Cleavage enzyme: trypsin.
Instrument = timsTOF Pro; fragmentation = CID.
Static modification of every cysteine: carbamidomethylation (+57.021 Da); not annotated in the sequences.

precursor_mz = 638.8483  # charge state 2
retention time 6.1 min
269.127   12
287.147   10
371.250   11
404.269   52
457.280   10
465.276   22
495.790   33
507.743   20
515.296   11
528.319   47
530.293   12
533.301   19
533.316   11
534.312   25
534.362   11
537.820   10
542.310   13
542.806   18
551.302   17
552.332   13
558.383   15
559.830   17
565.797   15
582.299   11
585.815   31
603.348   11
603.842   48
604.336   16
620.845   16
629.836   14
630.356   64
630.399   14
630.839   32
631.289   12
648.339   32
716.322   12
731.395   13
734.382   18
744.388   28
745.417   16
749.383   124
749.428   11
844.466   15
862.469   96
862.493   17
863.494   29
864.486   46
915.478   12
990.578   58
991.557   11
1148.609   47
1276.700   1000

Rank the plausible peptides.
1) ASQKLTDETRK (99%)

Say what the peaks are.
1276.700 precursor; 749.383 y6; 862.469 y7; 990.578 y8; 404.269 y3; 528.319 b5; 495.790 y8^2+; 648.339 y5; 744.388 b7; 533.301 y4; 551.302 y9-17^2+; 844.466 y7-18; 565.797 b10^2+; 629.836 precursor-18^2+; 269.127 b3-18; 515.296 y4-18; 457.280 internal SQKL